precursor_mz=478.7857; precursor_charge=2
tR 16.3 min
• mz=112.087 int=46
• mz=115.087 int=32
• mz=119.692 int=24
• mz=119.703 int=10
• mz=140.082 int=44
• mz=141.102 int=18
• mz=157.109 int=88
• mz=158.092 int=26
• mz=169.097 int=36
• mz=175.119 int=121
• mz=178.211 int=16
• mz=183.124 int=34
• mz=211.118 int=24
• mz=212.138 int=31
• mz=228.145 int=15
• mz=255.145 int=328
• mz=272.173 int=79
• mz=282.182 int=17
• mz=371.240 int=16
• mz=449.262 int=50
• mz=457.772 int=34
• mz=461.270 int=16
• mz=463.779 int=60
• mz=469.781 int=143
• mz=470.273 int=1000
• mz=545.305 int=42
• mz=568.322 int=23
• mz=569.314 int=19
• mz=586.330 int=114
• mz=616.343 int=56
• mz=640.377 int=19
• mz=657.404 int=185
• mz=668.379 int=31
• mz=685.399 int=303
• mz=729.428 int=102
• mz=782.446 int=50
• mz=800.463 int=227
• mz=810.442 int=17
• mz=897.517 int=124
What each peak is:
175.119: y1+
272.173: y2+
371.240: y3+
545.305: y5+
616.343: y6+
729.428: y7+
800.463: y8+
228.145: b2+
586.330: b6+
685.399: b7+
782.446: b8+
157.109: y1-H2O+
158.092: y1-NH3+
255.145: y2-NH3+
211.118: b2-NH3+
568.322: b6-H2O+
668.379: b7-NH3+
657.404: a7+
469.781: precursor-H2O++
470.273: precursor-NH3++
112.087: R-NH3 immonium
Best candidate: RALASSVPR (confidence 99%)
Calculated monoisotopic mass: 955.5563 Da | Precursor error: +0.6 ppm | Intensity explained: 83% | Backbone bonds with an ion: 7 of 8 | Measured neutral mass: 955.557 Da

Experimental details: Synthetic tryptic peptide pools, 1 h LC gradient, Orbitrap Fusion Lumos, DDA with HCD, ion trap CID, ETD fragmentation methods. Sample details: run type: standard; material: synthetic tryptic peptide pool. Fragmented using HCD. Source: synthetic peptides.